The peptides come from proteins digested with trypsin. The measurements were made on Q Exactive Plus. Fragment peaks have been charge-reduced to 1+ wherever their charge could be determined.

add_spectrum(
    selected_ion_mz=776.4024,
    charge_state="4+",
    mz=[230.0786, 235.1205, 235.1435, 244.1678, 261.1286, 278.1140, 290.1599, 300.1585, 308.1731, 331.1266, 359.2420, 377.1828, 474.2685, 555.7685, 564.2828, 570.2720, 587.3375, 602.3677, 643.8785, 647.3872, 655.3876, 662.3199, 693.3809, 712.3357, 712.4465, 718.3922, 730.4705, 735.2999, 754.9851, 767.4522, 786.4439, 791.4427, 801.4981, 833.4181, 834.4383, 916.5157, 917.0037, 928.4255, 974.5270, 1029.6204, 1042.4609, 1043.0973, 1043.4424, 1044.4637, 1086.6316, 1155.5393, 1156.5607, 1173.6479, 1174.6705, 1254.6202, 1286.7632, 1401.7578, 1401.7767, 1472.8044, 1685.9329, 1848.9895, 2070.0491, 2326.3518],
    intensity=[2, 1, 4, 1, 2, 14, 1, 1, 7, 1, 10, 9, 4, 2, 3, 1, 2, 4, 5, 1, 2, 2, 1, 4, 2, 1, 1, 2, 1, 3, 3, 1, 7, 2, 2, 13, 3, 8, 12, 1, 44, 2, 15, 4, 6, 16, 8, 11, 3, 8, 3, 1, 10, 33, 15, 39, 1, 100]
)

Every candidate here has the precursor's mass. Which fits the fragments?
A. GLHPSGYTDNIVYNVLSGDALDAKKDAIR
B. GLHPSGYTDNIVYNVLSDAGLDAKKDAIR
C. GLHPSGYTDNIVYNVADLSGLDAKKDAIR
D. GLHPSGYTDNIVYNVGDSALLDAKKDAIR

Answer: C
In terms of matched b and y ions, the counts are 18 for A, 19 for B, 24 for C and 18 for D.

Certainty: firm
Identified fragments: 230.0786 -> int. DN | 235.1205 -> int. HP | 278.1140 -> int. YN | 290.1599 -> b3-18 | 300.1585 -> int. ADL | 308.1731 -> b3 | 331.1266 -> int. TDN | 359.2420 -> y3 | 377.1828 -> int. VYN | 474.2685 -> y4 | 587.3375 -> y11^2 | 602.3677 -> y5 | 643.8785 -> y12^2 | 712.3357 -> b7 | 712.4465 -> y6-18 | 730.4705 -> y6 | 786.4439 -> y15^2 | 801.4981 -> y7 | 916.5157 -> y8 | 928.4255 -> b9 | 974.5270 -> y18^2 | 1029.6204 -> y9 | 1042.4609 -> b10 | 1086.6316 -> y10 | 1155.5393 -> b11 | 1173.6479 -> y11 | 1254.6202 -> b12 | 1286.7632 -> y12 | 1401.7767 -> y13 | 1472.8044 -> y14 | 1685.9329 -> y16 | 1848.9895 -> y17